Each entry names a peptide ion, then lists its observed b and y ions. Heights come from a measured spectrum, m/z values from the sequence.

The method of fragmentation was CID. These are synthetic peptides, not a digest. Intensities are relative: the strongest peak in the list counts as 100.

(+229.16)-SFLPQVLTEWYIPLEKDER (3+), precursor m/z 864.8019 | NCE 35
x: 304.162 | y: 21 | annotation: y2
x: 317.202 | y: 1 | annotation: b1
x: 419.188 | y: 2 | annotation: y3
x: 443.735 | y: 10 | annotation: y7++
x: 464.271 | y: 3 | annotation: b2
x: 500.277 | y: 6 | annotation: y8++
x: 547.283 | y: 20 | annotation: y4
x: 577.355 | y: 50 | annotation: b3
x: 581.809 | y: 4 | annotation: y9++
x: 674.407 | y: 5 | annotation: b4
x: 674.848 | y: 9 | annotation: y10++
x: 676.326 | y: 10 | annotation: y5
x: 739.370 | y: 8 | annotation: y11++
x: 789.410 | y: 14 | annotation: y6
x: 802.466 | y: 17 | annotation: b5
x: 886.463 | y: 100 | annotation: y7
x: 895.970 | y: 7 | annotation: y14++
x: 901.534 | y: 32 | annotation: b6
x: 999.547 | y: 39 | annotation: y8
x: 1008.525 | y: 2 | annotation: y16++
x: 1014.619 | y: 19 | annotation: b7
x: 1087.609 | y: 2 | annotation: b16++
x: 1115.666 | y: 8 | annotation: b8
x: 1138.602 | y: 2 | annotation: y18++
x: 1145.122 | y: 71 | annotation: b17++
x: 1162.610 | y: 25 | annotation: y9
x: 1209.643 | y: 12 | annotation: b18++
x: 1244.709 | y: 37 | annotation: b9
x: 1348.690 | y: 10 | annotation: y10
x: 1430.788 | y: 4 | annotation: b10
x: 1477.732 | y: 4 | annotation: y11
x: 1578.780 | y: 6 | annotation: y12
x: 1593.851 | y: 2 | annotation: b11
x: 1691.864 | y: 3 | annotation: y13
x: 1706.936 | y: 9 | annotation: b12

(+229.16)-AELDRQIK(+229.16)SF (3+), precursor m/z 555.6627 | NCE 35
x: 166.086 | y: 2 | annotation: y1
x: 253.118 | y: 5 | annotation: y2
x: 301.207 | y: 5 | annotation: b1
x: 407.735 | y: 36 | annotation: b5++
x: 430.250 | y: 33 | annotation: b2
x: 471.764 | y: 24 | annotation: b6++
x: 504.314 | y: 100 | annotation: y6++
x: 528.306 | y: 7 | annotation: b7++
x: 543.334 | y: 15 | annotation: b3
x: 610.376 | y: 25 | annotation: y3
x: 618.369 | y: 36 | annotation: y8++
x: 658.361 | y: 78 | annotation: b4
x: 682.890 | y: 15 | annotation: y9++
x: 706.935 | y: 4 | annotation: b8++
x: 723.460 | y: 11 | annotation: y4
x: 750.451 | y: 7 | annotation: b9++
x: 851.519 | y: 18 | annotation: y5

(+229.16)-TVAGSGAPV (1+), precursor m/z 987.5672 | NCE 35
x: 331.218 | y: 5 | annotation: b1
x: 430.286 | y: 12 | annotation: b2
x: 501.323 | y: 16 | annotation: b3
x: 558.345 | y: 11 | annotation: b4
x: 645.377 | y: 17 | annotation: b5
x: 702.398 | y: 60 | annotation: b6
x: 773.435 | y: 100 | annotation: b7
x: 870.488 | y: 3 | annotation: b8

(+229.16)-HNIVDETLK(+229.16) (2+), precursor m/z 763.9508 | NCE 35
x: 367.229 | y: 22 | annotation: b1
x: 376.276 | y: 28 | annotation: y1
x: 481.272 | y: 28 | annotation: b2
x: 489.360 | y: 14 | annotation: y2
x: 590.407 | y: 26 | annotation: y3
x: 594.356 | y: 36 | annotation: b3
x: 693.424 | y: 28 | annotation: b4
x: 719.450 | y: 100 | annotation: y4
x: 808.451 | y: 98 | annotation: b5
x: 834.477 | y: 35 | annotation: y5
x: 933.545 | y: 46 | annotation: y6
x: 937.494 | y: 17 | annotation: b6
x: 1038.542 | y: 8 | annotation: b7
x: 1046.630 | y: 21 | annotation: y7
x: 1151.626 | y: 13 | annotation: b8
x: 1160.672 | y: 43 | annotation: y8

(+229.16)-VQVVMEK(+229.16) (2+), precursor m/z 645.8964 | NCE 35
x: 329.239 | y: 62 | annotation: b1
x: 376.276 | y: 62 | annotation: y1
x: 457.297 | y: 86 | annotation: b2
x: 481.781 | y: 1 | annotation: y6++
x: 505.318 | y: 43 | annotation: y2
x: 556.366 | y: 85 | annotation: b3
x: 636.359 | y: 80 | annotation: y3
x: 655.434 | y: 42 | annotation: b4
x: 735.427 | y: 99 | annotation: y4
x: 786.474 | y: 33 | annotation: b5
x: 834.496 | y: 66 | annotation: y5
x: 915.517 | y: 51 | annotation: b6
x: 962.554 | y: 100 | annotation: y6